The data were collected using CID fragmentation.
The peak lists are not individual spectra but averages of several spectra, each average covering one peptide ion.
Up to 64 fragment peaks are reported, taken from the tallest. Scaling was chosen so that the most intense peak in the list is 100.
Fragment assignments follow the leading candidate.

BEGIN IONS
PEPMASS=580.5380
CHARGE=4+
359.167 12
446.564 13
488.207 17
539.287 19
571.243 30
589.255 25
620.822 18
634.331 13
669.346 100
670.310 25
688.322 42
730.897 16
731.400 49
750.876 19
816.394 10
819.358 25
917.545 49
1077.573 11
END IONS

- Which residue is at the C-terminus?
  Residue: lysine (K).

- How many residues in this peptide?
  It has 19 residues.

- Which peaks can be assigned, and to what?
  917.545 y8, 1077.573 y9, 539.287 y9++, 620.822 y10++, 669.346 y11++, 446.564 y11+++, 750.876 y12++, 816.394 y13++, 359.167 b3, 488.207 b4, 589.255 b5, 688.322 b6, 819.358 b7, 571.243 b5-H2O, 670.310 b6-H2O

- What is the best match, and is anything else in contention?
  - PNFETVMYPYC(+57.02)PPHITKPK - 99%

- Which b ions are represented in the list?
  b3, b4, b5, b6 and b7.